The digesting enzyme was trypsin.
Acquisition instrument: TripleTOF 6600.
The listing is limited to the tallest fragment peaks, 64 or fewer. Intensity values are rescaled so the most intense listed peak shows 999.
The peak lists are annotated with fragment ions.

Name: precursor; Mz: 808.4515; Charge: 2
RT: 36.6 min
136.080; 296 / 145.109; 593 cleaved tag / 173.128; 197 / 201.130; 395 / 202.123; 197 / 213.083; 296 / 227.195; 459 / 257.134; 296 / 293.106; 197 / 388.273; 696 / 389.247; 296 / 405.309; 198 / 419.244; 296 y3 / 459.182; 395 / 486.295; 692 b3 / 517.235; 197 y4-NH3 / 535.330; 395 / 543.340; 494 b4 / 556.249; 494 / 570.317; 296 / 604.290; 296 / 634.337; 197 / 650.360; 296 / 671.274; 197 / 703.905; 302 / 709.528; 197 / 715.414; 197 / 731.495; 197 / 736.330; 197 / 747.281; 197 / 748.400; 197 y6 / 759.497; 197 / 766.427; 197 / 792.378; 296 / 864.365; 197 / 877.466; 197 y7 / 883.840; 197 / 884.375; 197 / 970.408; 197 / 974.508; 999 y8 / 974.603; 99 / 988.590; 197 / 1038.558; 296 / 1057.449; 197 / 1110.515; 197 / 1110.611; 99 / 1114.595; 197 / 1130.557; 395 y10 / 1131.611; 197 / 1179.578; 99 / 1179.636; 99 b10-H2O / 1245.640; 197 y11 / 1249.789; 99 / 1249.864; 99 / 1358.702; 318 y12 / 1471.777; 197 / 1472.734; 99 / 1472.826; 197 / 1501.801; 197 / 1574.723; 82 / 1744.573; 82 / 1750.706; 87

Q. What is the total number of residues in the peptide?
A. Residues: 13.

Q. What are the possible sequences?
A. [iTRAQ4plex]-LIDGVPETLDMLR - 99%